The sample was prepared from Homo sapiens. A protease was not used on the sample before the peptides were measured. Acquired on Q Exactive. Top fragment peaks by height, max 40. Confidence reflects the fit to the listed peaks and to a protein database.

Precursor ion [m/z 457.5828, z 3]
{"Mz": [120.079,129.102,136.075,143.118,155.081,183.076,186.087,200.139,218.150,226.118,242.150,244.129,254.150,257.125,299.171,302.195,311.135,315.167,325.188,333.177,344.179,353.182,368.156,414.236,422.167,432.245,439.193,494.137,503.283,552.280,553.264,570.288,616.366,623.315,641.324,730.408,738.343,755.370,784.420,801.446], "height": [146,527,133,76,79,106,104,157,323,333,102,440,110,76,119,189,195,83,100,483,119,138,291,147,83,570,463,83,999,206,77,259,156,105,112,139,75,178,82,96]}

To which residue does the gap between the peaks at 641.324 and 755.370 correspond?
The step is 114.046; asparagine (N) has residue mass 114.043 and matches it.

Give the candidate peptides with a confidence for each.
  EAQGALANIAVDKA (99%)

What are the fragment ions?
183.076 -> b2-H2O+, 186.087 -> internal-QG, 200.139 -> y2-H2O+, 218.150 -> y2+, 242.150 -> internal-GAL, 244.129 -> internal-DK, 257.125 -> internal-AQG, 299.171 -> internal-LAN, 311.135 -> b3-H2O+, 315.167 -> y3-H2O+, 333.177 -> y3+, 368.156 -> b4-H2O+, 414.236 -> y4-H2O+, 432.245 -> y4+, 439.193 -> b5-H2O+, 503.283 -> y5+, 552.280 -> b6-H2O+, 553.264 -> b6-NH3+, 570.288 -> b6+, 616.366 -> y6+, 623.315 -> b7-H2O+, 641.324 -> b7+, 730.408 -> y7+, 738.343 -> b8-NH3+, 755.370 -> b8+, 784.420 -> y8-NH3+, 801.446 -> y8+

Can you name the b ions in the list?
b6, b7 and b8.

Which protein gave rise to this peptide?
HLA class II histocompatibility antigen, DR alpha chain (HLA-DRA, P01903), residues 80 to 93.